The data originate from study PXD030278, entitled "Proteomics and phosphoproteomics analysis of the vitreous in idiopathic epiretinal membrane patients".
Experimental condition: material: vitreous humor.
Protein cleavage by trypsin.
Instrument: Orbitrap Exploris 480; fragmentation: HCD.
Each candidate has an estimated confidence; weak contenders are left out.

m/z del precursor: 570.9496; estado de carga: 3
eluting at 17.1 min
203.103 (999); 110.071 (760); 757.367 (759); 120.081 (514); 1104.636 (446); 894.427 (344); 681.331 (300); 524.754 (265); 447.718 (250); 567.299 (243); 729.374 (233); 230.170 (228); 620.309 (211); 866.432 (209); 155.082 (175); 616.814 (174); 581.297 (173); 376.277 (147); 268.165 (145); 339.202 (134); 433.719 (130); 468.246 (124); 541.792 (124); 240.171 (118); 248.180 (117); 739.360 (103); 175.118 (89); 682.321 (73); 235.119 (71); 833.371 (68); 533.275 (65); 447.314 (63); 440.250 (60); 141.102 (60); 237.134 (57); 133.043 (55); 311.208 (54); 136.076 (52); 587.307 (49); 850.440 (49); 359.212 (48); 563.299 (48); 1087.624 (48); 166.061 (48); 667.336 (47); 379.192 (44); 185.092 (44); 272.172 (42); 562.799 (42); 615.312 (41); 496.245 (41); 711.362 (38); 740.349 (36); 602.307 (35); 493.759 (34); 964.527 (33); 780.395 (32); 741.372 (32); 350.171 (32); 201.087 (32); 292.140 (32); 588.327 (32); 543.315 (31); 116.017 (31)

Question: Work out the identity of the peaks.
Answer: 203.103 [y_2 +PS]; 350.171 [y_3 +F]; 359.212 [b_1 +(tmt)-E]; 533.275 [b_3 +SS]; 620.309 [b_4 +S]; 757.367 [b_5 +H]; 894.427 [b_6 +H]; 447.718 [b_6^2]; 496.245 [b_7^2 +P]; 524.754 [b_8^2 +G]; 581.297 [b_9^2 +I]; 616.814 [b_10^2 +A]; 681.331 [b_11^2 +E]; 185.092 [y_2-18]; 739.360 [b_5-18]; 729.374 [a_5]; 866.432 [a_6]; 155.082 [PG internal]; 201.087 [AE internal]; 235.119 [HP internal]; 268.165 [PGI internal]; 292.140 [HPG internal]; 339.202 [PGIA internal]; 468.246 [PGIAE internal]; 615.312 [PGIAEF internal]; 110.071 [imm(H)]; 120.081 [imm(F)]; 230.170 [intact tag]

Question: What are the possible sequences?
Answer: (tmt)-ESSSHHPGIAEFPS
Match probability: 99%